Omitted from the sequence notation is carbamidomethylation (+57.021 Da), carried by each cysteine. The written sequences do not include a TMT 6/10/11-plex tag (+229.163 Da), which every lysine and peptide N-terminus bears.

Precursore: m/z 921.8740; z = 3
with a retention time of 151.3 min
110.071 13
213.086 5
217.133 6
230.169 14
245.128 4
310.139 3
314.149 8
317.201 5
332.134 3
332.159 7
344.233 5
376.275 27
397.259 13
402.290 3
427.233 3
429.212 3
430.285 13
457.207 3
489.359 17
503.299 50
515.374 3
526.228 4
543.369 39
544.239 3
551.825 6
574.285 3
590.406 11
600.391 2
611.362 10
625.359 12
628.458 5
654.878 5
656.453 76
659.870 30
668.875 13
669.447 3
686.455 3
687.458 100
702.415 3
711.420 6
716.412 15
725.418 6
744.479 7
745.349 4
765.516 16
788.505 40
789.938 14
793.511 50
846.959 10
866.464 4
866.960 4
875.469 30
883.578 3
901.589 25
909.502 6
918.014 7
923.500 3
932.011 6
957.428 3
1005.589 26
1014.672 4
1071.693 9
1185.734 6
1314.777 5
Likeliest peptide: SILLHPDPFSIENGLLTPTLK
Chance of being right: 0.99
Mods: only the fixed ones; Formula: C123[13C]8H213N27[15N]2O35; Mass error: +0.5 ppm; Protein: Long-chain-fatty-acid--CoA ligase (ACSL5, A0ABI7W132); Protein's organism: Felis catus; Precursor neutral mass: 2762.600 Da; Order not shown by the fragments: P6-D7
Fragment assignments: 110.07: Imm-H, 213.09: internal PD, 217.13: internal PF-CO, 230.17: cleaved tag, 245.13: internal PF, 310.14: internal PDP, 314.15: internal PFS-H2O, 317.20: b1, 332.16: internal PFS, 344.23: y4^2, 376.28: y1, 397.26: b5^2, 402.29: a2, 430.29: b2, 457.21: internal PDPF, 489.36: y2, 503.30: b7^2, 515.37: a3, 543.37: b3, 544.24: internal PDPFS, 551.83: b8^2, 574.29: internal PFSIE, 590.41: y3, 625.36: b9^2, 628.46: a4, 656.45: b4, 659.87: b10-H2O^2, 668.88: b10^2, 669.45: y4-H2O, 687.46: y4, 716.41: b11-H2O^2, 725.42: b11^2, 765.52: a5, 788.51: y5, 789.94: b12^2, 793.51: b5, 846.96: b13^2, 866.46: b14-H2O^2, 866.96: b14-NH3^2, 875.47: b14^2, 883.58: y6-H2O, 901.59: y6, 923.50: b15-NH3^2, 932.01: b15^2, 1005.59: b7, 1014.67: y7, 1071.69: y8, 1185.73: y9, 1314.78: y10

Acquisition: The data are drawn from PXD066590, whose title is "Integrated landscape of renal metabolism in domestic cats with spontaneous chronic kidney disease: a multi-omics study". The sample analysed here came from Felis catus. Sample details: material: kidney cortex. Proteolysis was carried out with trypsin. Spectrometer: Orbitrap Fusion Lumos.